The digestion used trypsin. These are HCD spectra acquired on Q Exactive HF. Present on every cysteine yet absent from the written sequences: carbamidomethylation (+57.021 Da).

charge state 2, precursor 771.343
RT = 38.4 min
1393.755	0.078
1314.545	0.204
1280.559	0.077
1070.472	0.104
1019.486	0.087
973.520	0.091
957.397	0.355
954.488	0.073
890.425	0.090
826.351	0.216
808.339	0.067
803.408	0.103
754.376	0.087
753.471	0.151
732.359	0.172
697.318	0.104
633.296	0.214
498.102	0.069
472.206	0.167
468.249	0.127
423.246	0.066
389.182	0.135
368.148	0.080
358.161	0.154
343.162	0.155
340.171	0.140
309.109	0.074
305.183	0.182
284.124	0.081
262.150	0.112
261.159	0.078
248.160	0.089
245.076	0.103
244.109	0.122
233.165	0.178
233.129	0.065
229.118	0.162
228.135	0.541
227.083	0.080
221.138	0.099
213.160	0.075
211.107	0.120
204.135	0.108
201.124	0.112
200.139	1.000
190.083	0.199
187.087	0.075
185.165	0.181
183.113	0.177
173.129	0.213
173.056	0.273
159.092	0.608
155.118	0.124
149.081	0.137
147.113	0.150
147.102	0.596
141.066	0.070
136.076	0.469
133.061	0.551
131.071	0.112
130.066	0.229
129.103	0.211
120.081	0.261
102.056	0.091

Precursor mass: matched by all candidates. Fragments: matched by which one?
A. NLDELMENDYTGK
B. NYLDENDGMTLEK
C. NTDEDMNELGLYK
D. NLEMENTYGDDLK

Select A (NLDELMENDYTGK).

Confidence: 0.99
Fragment annotation: 102.056: E immonium | 129.103: y1-H2O | 136.076: Y immonium | 147.113: y1 | 200.139: a2 | 204.135: y2 | 211.107: b2-NH3 | 228.135: b2 | 305.183: y3 | 343.162: b3 | 358.161: int LDE | 468.249: y4 | 472.206: b4 | 697.318: y6 | 808.339: y7-H2O | 826.351: y7 | 957.397: y8 | 1070.472: y9 | 1314.545: y11